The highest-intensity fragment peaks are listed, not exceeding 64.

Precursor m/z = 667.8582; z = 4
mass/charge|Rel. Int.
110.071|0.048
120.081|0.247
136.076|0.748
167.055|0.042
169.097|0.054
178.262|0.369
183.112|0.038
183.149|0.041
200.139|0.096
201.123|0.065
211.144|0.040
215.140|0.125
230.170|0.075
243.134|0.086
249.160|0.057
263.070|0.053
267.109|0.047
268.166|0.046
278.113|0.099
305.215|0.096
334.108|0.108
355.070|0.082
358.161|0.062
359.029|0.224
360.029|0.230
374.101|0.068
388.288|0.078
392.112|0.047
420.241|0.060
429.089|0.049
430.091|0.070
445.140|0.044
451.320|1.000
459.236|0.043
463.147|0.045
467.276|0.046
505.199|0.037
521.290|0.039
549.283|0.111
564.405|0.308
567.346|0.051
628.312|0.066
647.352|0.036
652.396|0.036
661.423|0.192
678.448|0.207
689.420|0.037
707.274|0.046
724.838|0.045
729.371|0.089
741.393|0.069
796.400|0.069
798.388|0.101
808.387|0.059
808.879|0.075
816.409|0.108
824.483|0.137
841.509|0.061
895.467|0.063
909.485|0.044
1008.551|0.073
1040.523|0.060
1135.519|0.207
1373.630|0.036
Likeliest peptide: IEDM[+15.9949]AMLTFLHEPAVLYNLK[+304.2071]
How sure: likely, 70%
Close rivals: IEDMAM[+15.9949]LTFLHEPAVLYNLK[+304.2071] (long shot, 20%)
Precursor neutral mass: 2667.404 Da
Marked peaks, taking the likeliest candidate: immonium H at 110.071, immonium F at 120.081, immonium Y at 136.076, internal PA at 169.097, a2 at 215.140, b2 at 243.134, internal DM[+15.9949] at 263.070, internal HE at 267.109, internal PAV at 268.166, internal YN at 278.113, tag ion at 305.215, internal DM[+15.9949]A at 334.108, b3 at 358.161, internal EDM[+15.9949]-H2O at 374.101, internal EDM[+15.9949] at 392.112, y1 at 451.320, internal EDM[+15.9949]A at 463.147, b4 at 505.199, y2 at 564.405, y3-NH3 at 661.423, y3 at 678.448, b6 at 707.274, b14^2 at 808.387, y4-NH3 at 824.483, y4 at 841.509

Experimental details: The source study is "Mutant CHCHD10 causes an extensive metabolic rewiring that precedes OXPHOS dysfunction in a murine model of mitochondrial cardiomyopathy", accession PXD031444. Biological source: Mus musculus. Conditions of this sample: material: heart. Digestion: trypsin. Instrument: Orbitrap Fusion Lumos; fragmentation: HCD.